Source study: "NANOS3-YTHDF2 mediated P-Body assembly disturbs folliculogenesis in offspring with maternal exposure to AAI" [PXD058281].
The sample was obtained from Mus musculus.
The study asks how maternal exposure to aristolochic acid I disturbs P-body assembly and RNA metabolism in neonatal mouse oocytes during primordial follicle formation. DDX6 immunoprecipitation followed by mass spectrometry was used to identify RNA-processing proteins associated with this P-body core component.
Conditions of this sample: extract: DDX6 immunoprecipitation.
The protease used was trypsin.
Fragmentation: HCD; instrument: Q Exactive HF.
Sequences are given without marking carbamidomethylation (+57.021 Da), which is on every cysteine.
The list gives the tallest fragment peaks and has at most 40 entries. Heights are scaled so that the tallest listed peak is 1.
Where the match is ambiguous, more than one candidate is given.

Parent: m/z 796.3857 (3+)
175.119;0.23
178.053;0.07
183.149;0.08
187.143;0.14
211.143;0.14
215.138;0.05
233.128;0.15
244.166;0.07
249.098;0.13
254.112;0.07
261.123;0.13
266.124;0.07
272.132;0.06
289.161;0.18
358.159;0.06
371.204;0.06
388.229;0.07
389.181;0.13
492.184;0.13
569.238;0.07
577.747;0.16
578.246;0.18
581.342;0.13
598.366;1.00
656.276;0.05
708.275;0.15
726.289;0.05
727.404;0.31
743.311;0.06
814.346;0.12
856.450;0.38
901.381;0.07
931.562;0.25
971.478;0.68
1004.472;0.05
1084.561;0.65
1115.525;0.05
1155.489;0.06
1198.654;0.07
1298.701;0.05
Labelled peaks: y1 175.119, y2 289.161, y3 388.229, y5 598.366, y6 727.404, y7 856.450, y8 971.478, y9 1084.561, y11 1298.701, b2 266.124, b5 656.276, b6 743.311, b7 814.346, b8 901.381, y2-NH3 272.132, y3-NH3 371.204, y5-NH3 581.342, b2-NH3 249.098, b4-NH3 492.184, b6-NH3 726.289, int PI-CO 183.149, int TI-CO 187.143, int PI 211.143, int TI 215.138, int LDE 358.159
Ranked matches:
- QHQDFSASSTTILDEEPIVNR - confident
Modifications: none | Elemental formula: C101H159N29O38 | Theoretical neutral mass: 2386.1401 Da | Explained intensity: 75% | Bonds covered: 14 of 20 | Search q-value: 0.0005 | Organism: Mus musculus | Observed mass: 2386.135 Da | Residues whose order the peaks leave open: Q1-H2, Q3-F5, S9-T10, T11-I12, P17-I18